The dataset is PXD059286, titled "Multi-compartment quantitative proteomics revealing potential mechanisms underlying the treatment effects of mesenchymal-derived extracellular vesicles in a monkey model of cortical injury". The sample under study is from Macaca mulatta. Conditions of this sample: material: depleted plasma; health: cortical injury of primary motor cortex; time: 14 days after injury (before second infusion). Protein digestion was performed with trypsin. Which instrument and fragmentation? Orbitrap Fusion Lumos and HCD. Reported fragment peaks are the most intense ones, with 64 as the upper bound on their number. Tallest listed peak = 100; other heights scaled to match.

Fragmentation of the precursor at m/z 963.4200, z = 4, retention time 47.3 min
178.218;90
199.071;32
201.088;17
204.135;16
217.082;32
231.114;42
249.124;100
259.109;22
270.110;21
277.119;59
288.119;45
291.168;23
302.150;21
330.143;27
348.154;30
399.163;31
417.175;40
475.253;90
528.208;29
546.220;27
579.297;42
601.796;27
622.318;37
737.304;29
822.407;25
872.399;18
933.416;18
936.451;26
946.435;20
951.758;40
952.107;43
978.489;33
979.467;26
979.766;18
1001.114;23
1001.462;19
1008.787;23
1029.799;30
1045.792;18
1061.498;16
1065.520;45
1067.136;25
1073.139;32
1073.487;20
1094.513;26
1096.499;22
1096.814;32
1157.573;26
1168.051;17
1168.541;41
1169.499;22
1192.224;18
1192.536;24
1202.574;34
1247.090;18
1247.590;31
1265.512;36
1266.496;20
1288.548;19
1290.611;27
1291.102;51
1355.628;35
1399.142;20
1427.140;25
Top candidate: EFASEAESM(ox)GSESGTFTNTKETSSHHSGVAEFPSSGK
Match confidence: 99%
Modifications: oxidation on M9
Elemental formula: C160H240N44O65S
Calculated monoisotopic mass: 3849.6548 Da
Intensity explained: 57%
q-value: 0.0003
Observed mass: 3849.651 Da
Residues the ladder does not order: E1-F2, S4-E5, A6-E7, S8-M9, G10-E12, G14-T15, T17-T19, E21-T22, S23-H25, G28-V29, A30-E31, P33-S34, G36-K37
Assigned peaks:
178.218;90 "?"
199.071;32 "int. SE-18"
201.088;17 "int. EA"
204.135;16 "y2"
217.082;32 "int. SE"
231.114;42 "?"
249.124;100 "a2"
259.109;22 "b2-18"
270.110;21 "int. ASE-18"
277.119;59 "b2"
288.119;45 "int. ASE"
291.168;23 "y3"
302.150;21 "?"
330.143;27 "b3-18"
348.154;30 "b3"
399.163;31 "?"
417.175;40 "b4-18"
475.253;90 "y5"
528.208;29 "?"
546.220;27 "b5-18"
579.297;42 "?"
601.796;27 "y12^2"
622.318;37 "y6"
737.304;29 "?"
822.407;25 "y8"
872.399;18 "y17^2"
933.416;18 "?"
936.451;26 "y18^2"
946.435;20 "?"
951.758;40 "y28^3"
952.107;43 "?"
978.489;33 "y10"
979.467;26 "?"
979.766;18 "?"
1001.114;23 "?"
1001.462;19 "?"
1008.787;23 "?"
1029.799;30 "y30^3"
1045.792;18 "?"
1061.498;16 "?"
1065.520;45 "y11"
1067.136;25 "?"
1073.139;32 "?"
1073.487;20 "?"
1094.513;26 "y21^2"
1096.499;22 "y32^3"
1096.814;32 "?"
1157.573;26 "?"
1168.051;17 "y22^2"
1168.541;41 "?"
1169.499;22 "b22^2"
1192.224;18 "?"
1192.536;24 "?"
1202.574;34 "y12"
1247.090;18 "y24^2"
1247.590;31 "y24^2 isotope"
1265.512;36 "?"
1266.496;20 "?"
1288.548;19 "?"
1290.611;27 "y25^2"
1291.102;51 "y25^2 isotope"
1355.628;35 "?"
1399.142;20 "?"
1427.140;25 "y28^2"